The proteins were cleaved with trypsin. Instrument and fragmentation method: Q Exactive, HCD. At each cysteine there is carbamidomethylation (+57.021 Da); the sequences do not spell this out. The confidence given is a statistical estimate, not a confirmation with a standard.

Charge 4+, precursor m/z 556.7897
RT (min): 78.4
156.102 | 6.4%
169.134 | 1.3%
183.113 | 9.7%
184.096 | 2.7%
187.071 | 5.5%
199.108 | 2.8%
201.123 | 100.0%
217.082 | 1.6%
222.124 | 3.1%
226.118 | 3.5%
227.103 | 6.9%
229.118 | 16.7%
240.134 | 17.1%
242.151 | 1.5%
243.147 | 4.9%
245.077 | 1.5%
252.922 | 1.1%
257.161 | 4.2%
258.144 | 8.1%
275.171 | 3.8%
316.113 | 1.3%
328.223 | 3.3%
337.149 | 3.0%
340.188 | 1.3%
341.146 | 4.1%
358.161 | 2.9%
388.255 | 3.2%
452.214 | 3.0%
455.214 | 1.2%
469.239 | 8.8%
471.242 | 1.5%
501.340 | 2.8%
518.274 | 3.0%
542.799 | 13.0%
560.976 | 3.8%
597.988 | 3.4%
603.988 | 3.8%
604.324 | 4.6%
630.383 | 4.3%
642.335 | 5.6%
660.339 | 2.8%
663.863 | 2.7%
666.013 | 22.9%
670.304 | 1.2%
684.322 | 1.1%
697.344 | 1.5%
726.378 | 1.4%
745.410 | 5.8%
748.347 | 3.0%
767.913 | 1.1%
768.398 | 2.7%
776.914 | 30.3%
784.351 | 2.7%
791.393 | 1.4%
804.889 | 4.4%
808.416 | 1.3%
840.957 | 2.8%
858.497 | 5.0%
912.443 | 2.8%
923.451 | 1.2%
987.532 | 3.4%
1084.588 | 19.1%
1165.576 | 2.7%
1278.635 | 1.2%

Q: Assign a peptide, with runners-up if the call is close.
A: DLADEKPENKPEIDELLQK
Confidence: 99%

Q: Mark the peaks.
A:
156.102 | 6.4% [none]
169.134 | 1.3% [none]
183.113 | 9.7% [none]
184.096 | 2.7% [none]
187.071 | 5.5% [int. AD]
199.108 | 2.8% [int. PE-CO]
201.123 | 100.0% [a2]
217.082 | 1.6% [int. DE-CO]
222.124 | 3.1% [none]
226.118 | 3.5% [none]
227.103 | 6.9% [int. PE]
229.118 | 16.7% [b2]
240.134 | 17.1% [none]
242.151 | 1.5% [int. LQ]
243.147 | 4.9% [int. NK]
245.077 | 1.5% [int. DE]
252.922 | 1.1% [none]
257.161 | 4.2% [y2-H2O]
258.144 | 8.1% [y2-NH3]
275.171 | 3.8% [y2]
316.113 | 1.3% [int. ADE]
328.223 | 3.3% [none]
337.149 | 3.0% [none]
340.188 | 1.3% [int. PEI]
341.146 | 4.1% [int. PEN]
358.161 | 2.9% [int. EID]
388.255 | 3.2% [y3]
452.214 | 3.0% [none]
455.214 | 1.2% [int. PEID]
469.239 | 8.8% [int. KPEN]
471.242 | 1.5% [int. IDEL]
501.340 | 2.8% [y4]
518.274 | 3.0% [y13³⁺]
542.799 | 13.0% [y9²⁺]
560.976 | 3.8% [y14³⁺]
597.988 | 3.4% [none]
603.988 | 3.8% [y15³⁺]
604.324 | 4.6% [y15³⁺+i]
630.383 | 4.3% [y5]
642.335 | 5.6% [y16³⁺]
660.339 | 2.8% [none]
663.863 | 2.7% [y11²⁺]
666.013 | 22.9% [y17³⁺]
670.304 | 1.2% [none]
684.322 | 1.1% [none]
697.344 | 1.5% [int. PEIDEL]
726.378 | 1.4% [none]
745.410 | 5.8% [y6]
748.347 | 3.0% [none]
767.913 | 1.1% [y13-H2O²⁺]
768.398 | 2.7% [y13-NH3²⁺]
776.914 | 30.3% [y13²⁺]
784.351 | 2.7% [none]
791.393 | 1.4% [none]
804.889 | 4.4% [none]
808.416 | 1.3% [none]
840.957 | 2.8% [y14²⁺]
858.497 | 5.0% [y7]
912.443 | 2.8% [none]
923.451 | 1.2% [none]
987.532 | 3.4% [y8]
1084.588 | 19.1% [y9]
1165.576 | 2.7% [none]
1278.635 | 1.2% [none]

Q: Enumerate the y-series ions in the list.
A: y2, y3, y4, y5, y6, y7, y8, y9, y11, y13, y14, y15, y16 and y17.

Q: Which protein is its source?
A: Spectrin beta chain (NEMVEDRAFT_v1g165235, A7S1C0), residues 1319 to 1337.